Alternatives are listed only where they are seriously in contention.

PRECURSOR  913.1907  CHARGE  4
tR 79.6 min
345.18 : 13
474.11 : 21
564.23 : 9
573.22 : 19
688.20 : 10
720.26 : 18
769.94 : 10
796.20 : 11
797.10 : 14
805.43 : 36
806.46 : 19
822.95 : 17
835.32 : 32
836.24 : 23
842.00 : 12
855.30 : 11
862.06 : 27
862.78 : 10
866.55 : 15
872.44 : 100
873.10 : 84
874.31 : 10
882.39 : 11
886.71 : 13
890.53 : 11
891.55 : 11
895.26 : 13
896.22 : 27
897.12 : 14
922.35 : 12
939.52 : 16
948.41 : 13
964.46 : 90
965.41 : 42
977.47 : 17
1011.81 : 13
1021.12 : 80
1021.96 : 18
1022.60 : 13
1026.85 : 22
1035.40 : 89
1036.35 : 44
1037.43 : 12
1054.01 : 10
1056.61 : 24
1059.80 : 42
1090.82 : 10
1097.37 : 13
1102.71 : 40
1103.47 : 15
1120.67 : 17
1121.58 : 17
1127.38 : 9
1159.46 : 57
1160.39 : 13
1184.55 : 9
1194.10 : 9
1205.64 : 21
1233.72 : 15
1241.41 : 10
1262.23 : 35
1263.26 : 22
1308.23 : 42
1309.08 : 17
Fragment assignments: 345.18: y3, 474.11: y4, 573.22: y5, 720.26: y6, 835.32: y7, 1127.38: y9, 564.23: y9²⁺, 1184.55: y10, 1241.41: y11, 1021.12: y18²⁺, 1056.61: y19²⁺, 1120.67: y20²⁺, 1194.10: y21²⁺, 1308.23: y23²⁺, 872.44: y23³⁺, 922.35: b7, 1035.40: b8, 769.94: b12²⁺, 805.43: b13²⁺, 862.06: b14²⁺, 1233.72: b21²⁺, 822.95: b21³⁺, 1262.23: b22²⁺, 1059.80: b27³⁺, 1102.71: b28³⁺, 1159.46: b30³⁺, 964.46: y8 or y17²⁺, 1036.35: b8 isotope
Candidates, best first:
#1 KIEFEQFLPMM[Oxidation]QAISNNKDQGGYEDFVEGLR (leaning, 70%)
#2 KIEFEQFLPM[Oxidation]MQAISNNKDQGGYEDFVEGLR (doubtful, 25%)
Neutral mass: 3648.734 Da

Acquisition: The peptides result from digestion with trypsin. Which fragmentation method? CID. Fragment m/z values are accurate only to about 0.5.